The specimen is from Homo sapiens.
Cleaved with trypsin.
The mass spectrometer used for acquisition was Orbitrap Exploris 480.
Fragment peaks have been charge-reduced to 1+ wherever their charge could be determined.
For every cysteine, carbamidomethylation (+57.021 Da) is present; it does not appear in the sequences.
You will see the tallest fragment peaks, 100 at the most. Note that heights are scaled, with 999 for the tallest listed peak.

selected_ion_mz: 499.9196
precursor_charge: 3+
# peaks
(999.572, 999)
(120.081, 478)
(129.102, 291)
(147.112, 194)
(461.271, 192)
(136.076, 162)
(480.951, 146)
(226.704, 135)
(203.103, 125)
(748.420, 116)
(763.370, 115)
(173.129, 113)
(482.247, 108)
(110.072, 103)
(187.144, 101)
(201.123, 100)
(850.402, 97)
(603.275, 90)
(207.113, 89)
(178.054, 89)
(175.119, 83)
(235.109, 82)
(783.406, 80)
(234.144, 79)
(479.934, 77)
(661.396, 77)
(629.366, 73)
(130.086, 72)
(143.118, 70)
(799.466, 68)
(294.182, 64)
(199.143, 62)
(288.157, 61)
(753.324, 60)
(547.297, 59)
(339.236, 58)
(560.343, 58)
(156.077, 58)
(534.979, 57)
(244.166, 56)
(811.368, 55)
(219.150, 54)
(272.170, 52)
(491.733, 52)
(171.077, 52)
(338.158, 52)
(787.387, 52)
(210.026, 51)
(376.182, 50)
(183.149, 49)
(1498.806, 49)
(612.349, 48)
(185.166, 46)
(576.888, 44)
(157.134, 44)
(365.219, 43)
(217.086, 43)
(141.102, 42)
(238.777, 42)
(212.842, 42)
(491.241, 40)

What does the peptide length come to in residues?
13 residues in total.

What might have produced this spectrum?
EKDTFESTVQVSK
ID confidence: almost certain

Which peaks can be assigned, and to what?
120.081 → immonium F
129.102 → y1-H2O+
130.086 → y1-NH3+
147.112 → y1+
234.144 → y2+
288.157 → STV internal
461.271 → y4+
560.343 → y5+
603.275 → b5-H2O+
748.420 → y7+

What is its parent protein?
Phosphatidylinositol-3,5-bisphosphate 3-phosphatase MTMR14 (MTMR14, Q8NCE2), residues 100 to 112.

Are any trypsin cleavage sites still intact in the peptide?
The count is 1, after K2.